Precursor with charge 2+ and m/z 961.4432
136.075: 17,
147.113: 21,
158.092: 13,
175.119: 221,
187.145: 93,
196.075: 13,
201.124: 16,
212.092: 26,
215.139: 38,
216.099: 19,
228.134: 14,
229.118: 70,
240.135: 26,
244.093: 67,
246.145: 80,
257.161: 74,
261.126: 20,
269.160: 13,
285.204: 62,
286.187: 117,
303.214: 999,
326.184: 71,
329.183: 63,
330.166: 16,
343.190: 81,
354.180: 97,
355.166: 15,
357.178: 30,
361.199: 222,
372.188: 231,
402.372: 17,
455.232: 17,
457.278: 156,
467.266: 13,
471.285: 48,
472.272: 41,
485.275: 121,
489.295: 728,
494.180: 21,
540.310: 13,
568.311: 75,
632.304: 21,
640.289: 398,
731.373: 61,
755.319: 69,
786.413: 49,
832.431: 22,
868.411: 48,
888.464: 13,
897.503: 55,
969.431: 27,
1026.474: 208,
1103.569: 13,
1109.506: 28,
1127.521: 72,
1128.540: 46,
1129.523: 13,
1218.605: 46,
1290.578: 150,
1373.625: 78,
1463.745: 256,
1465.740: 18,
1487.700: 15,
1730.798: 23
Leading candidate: KGADIM[+15.9949]YTGTLDC[+47.9847]WRK
Estimated confidence: fairly confident, 90%
Mods: oxidation on M6 and trioxidation on C13 | Monoisotopic mass: 1920.8710 Da | Precursor error: +0.4 ppm | Cleavages seen: 12 of 15 | Source protein: ADP/ATP translocase 1 (Slc25a4, P48962) | Taxon: Mus musculus | Residues whose order the peaks leave open: K1-A3, G9-T10
Assigned peaks: 147.113 y1 | 303.214 y2 | 489.295 y3 | 640.289 y4 | 755.319 y5 | 868.411 y6 | 1026.474 y8 | 1127.521 y9 | 1290.578 y10 | 257.161 b3 | 372.188 b4 | 485.275 b5 | 632.304 b6 | 285.204 y2-H2O | 286.187 y2-NH3 | 471.285 y3-H2O | 472.272 y3-NH3 | 1109.506 y9-H2O | 1373.625 y11-CH4SO | 240.135 b3-NH3 | 354.180 b4-H2O | 355.166 b4-NH3 | 467.266 b5-H2O | 568.311 b6-CH4SO | 731.373 b7-CH4SO | 1103.569 b11-CH4SO | 1218.605 b12-CH4SO | 457.278 a5 | 187.145 int TL-CO | 201.124 int DI-CO | 215.139 int TL | 229.118 int DI | 244.093 int GAD | 261.126 int IM[+15.9949] | 330.166 int TLD | 343.190 int WR | 357.178 int GADI | 494.180 int C[+47.9847]WR | 136.075 imm. Y

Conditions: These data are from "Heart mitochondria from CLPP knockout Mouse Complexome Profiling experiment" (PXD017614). The sample was sourced from Mus musculus. The sample: material: heart mitochondria; extract: digitonin, BN-PAGE gel slices. The digestion used trypsin. Spectrometer: Q Exactive. The peak lists were processed by MaxQuant, which moves fragments of known charge to their 1+ m/z.